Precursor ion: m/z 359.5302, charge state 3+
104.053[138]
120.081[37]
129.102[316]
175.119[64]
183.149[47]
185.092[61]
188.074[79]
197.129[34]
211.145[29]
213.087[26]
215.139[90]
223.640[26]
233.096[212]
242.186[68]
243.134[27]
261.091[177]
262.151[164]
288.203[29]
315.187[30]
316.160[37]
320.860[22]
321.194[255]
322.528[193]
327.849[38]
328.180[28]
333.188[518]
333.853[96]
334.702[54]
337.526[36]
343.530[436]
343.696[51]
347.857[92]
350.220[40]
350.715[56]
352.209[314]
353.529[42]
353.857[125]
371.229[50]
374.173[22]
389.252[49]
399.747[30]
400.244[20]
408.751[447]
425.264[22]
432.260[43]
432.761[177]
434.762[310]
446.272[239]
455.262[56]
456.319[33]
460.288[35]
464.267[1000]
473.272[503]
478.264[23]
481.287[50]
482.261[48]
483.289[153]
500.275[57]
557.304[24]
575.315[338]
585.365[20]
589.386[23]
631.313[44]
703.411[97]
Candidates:
  MEIKEIASR [99%]
PTMs: none | Chemical formula: C45H81N13O15S | Monoisotopic mass: 1075.5696 Da | Precursor mass error: -0.8 ppm | Intensity explained: 61% | Backbone bonds with an ion: 8 of 8 | Observed mass: 1075.569 Da
Matched peaks:
mz,ion
175.119,y1
262.151,y2
333.188,y3
446.272,y4
223.640,y4 2+
575.315,y5
703.411,y6
352.209,y6 2+
408.751,y7 2+
473.272,y8 2+
261.091,b2
374.173,b3
631.313,b5
316.160,b5 2+
557.304,y5-H2O
343.696,y6-NH3 2+
399.747,y7-H2O 2+
464.267,y8-H2O 2+
233.096,a2
353.529,precursor-H2O 3+
353.857,precursor-NH3 3+
215.139,int(EI-CO)
242.186,int(IK)
243.134,int(EI)
371.229,int(EIK)
500.275,int(EIKE)
104.053,M immonium

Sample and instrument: Fragmented using HCD. These are synthetic peptides, not a digest.